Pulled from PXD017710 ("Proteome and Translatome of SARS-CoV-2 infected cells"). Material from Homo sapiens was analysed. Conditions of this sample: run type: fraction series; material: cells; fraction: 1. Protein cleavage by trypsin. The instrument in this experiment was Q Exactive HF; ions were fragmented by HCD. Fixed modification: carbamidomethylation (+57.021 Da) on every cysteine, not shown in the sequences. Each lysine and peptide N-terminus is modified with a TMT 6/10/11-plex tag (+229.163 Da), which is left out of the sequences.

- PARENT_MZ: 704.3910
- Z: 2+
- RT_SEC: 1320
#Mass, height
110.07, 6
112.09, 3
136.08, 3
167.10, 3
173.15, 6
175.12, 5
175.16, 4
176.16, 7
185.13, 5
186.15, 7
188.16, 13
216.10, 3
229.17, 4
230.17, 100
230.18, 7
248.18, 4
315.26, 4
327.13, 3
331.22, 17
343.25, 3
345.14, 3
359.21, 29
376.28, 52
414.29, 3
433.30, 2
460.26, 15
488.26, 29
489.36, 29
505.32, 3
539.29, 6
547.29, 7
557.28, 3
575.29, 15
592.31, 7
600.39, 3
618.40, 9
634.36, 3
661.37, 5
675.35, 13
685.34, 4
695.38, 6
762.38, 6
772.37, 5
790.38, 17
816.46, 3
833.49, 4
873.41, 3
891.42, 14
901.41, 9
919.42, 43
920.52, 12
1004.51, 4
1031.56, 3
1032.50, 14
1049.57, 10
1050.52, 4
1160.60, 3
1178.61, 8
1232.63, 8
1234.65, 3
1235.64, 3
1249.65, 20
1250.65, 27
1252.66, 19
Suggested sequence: EESQSEIK
Assignment confidence: 0.99
Modifications: only the fixed ones | Elemental formula: C54[13C]8H104N12[15N]2O22 | Monoisotopic mass: 1406.7659 Da | Cleavages seen: 6 of 7 | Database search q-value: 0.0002 | Taxon: Homo sapiens
Annotated peaks: {"216.10": "SQ internal", "230.17": "tag ion", "327.13": "ESQ-18 internal", "331.22": "a1", "345.14": "ESQ internal", "359.21": "b1", "376.28": "y1", "460.26": "a2", "488.26": "b2", "489.36": "y2", "547.29": "a3", "557.28": "b3-18", "575.29": "b3", "600.39": "y3-18", "618.40": "y3", "685.34": "b4-18", "695.38": "precursor-18(2+)", "762.38": "a5", "772.37": "b5-18", "790.38": "b5", "816.46": "y5-17", "833.49": "y5", "891.42": "a6", "901.41": "b6-18", "919.42": "b6", "920.52": "y6", "1004.51": "a7", "1031.56": "y7-18", "1032.50": "b7", "1049.57": "y7"}